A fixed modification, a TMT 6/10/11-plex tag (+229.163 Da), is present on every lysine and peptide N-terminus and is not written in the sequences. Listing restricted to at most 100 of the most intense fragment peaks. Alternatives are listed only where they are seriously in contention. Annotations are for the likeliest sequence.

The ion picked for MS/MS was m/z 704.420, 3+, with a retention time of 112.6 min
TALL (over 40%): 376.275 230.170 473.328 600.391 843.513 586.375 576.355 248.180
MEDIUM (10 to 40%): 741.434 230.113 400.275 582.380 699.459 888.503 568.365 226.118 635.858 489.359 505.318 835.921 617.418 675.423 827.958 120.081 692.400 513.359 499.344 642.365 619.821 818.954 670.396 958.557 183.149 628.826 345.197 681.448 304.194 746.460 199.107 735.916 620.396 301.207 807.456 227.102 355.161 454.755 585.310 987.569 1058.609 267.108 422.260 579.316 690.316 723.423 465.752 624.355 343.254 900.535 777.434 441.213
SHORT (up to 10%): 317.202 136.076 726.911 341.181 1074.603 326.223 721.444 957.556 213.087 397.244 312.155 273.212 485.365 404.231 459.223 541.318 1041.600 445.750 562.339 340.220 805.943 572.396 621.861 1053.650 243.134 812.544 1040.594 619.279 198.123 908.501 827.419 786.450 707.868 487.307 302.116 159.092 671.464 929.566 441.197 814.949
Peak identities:
m/z 376.275: y1
m/z 489.359: y2
m/z 617.418: y3
m/z 746.460: y4
m/z 843.513: y5
m/z 422.260: y5++
m/z 1053.650: y7
m/z 343.254: b1
m/z 400.275: b2
m/z 513.359: b3
m/z 600.391: b4
m/z 957.556: b7
m/z 1058.609: b8
m/z 582.380: b4-H2O
m/z 1040.594: b8-H2O
m/z 485.365: a3
m/z 572.396: a4
m/z 929.566: a7
m/z 355.161: int PEQ
m/z 459.223: int PPYT
m/z 136.076: imm Y
m/z 230.170: tag ion
m/z 1041.600: b8-H2O isotope
Top hit: LGLSPPYTPIPEQLK
Estimated probability: 0.99
Modified residues: only the fixed ones
Molecular formula: C94[13C]8H165N19[15N]2O26
Monoisotopic mass: 2110.2444 Da
Intensity explained: 32%
Bonds covered: 11 of 14
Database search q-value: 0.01
Protein's organism: Drosophila melanogaster
Measured neutral mass: 2110.238 Da
Residues the ladder does not order: P5-Y7, P9-I10

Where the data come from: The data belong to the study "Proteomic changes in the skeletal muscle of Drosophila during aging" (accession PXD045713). Sample: Drosophila melanogaster. Conditions of this sample: run type: fraction series; strain: w1118; material: thorax (skeletal muscle), male; mixed conditions: age 1 week and 8 weeks; fraction: 7. The proteins were cleaved with trypsin. Instrument: Orbitrap Fusion (fragmentation by HCD).